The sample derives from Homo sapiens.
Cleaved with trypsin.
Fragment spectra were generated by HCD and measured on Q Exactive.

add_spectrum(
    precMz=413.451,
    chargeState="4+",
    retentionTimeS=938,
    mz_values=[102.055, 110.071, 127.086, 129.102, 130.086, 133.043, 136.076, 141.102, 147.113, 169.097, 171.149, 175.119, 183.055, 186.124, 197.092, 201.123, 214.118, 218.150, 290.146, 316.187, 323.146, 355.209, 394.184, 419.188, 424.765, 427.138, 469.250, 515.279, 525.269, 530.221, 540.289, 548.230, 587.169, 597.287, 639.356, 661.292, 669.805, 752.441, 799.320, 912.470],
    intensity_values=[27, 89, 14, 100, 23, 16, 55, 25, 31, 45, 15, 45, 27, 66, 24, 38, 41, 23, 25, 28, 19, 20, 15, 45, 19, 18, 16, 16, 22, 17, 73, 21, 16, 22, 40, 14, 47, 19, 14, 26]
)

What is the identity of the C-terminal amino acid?
That is lysine (K).

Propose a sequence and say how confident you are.
VNVC(cam)EHC(cam)LVANHAK
Est. probability: 99%

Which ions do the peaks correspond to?
- 102.055: immonium E
- 110.071: immonium H
- 129.102: y1-H2O
- 130.086: y1-NH3
- 133.043: immonium C(cam)
- 147.113: y1
- 186.124: a2
- 197.092: b2-NH3
- 201.123: y2-NH3
- 214.118: b2
- 218.150: y2
- 323.146: int. ANH
- 355.209: y3
- 394.184: int. ANHA
- 427.138: int. C(cam)EH
- 469.250: y4
- 525.269: y9++
- 540.289: y5
- 587.169: int. C(cam)EHC(cam)
- 639.356: y6
- 661.292: y11-NH3++
- 669.805: y11++
- 752.441: y7
- 912.470: y8

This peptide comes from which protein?
Zinc finger protein-like 1 (ZFPL1, O95159), residues 21 to 34.

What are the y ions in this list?
y1, y2, y3, y4, y5, y6, y7, y8, y9 and y11.

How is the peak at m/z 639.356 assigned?
For m/z 639.356, the assignment is y6: the last 6 residues (VANHAK), charge 1+.